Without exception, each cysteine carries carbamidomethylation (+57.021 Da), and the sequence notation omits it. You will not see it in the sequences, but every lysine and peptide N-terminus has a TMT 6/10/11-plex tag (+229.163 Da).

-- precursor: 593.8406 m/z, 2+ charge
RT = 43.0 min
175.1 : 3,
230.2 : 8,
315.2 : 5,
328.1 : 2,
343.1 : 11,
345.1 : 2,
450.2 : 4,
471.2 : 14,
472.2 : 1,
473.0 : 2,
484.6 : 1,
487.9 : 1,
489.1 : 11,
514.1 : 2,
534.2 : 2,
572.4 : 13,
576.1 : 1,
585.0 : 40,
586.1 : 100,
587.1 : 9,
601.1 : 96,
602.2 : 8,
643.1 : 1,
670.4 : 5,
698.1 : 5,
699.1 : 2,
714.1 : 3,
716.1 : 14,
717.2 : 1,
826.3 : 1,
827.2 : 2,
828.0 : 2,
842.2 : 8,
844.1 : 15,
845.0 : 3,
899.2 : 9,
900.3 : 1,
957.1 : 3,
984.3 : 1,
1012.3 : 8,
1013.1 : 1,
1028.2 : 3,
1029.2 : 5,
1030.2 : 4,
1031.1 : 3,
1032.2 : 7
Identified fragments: {"y1 +R": 175.1, "y6": 601.1, "y7 +L": 714.1, "b3 +GEG": 473.0, "b4 +L": 586.1, "b5 +G": 643.1, "b8 +GQA": 899.2, "b9 +L": 1012.3, "precursor-H2O^2": 585.0, "b4+i": 587.1, "y6+i": 602.2}
Best match: GEGLGGQALR (prob. 0.85); else QLNLEGQR (prob. 0.05)
The evidence is split between these peptides.
Formula: C47[13C]4H88N15[15N]O16 | Calculated mass: 1185.6669 Da | Intensity explained: 63% | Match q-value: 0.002 | Source protein: Pericentrin (Pcnt, P48725) | Residues: 1505-1514 | Observed mass: 1185.667 Da | Stretches of unproven order: G1-G3, G6-A8

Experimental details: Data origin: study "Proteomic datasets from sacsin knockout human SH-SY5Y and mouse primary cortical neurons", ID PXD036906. The sample under study is from Mus musculus. enzyme=trypsin. Fragmented by CID. Fragments were measured at unit resolution, so match them within 0.5 m/z.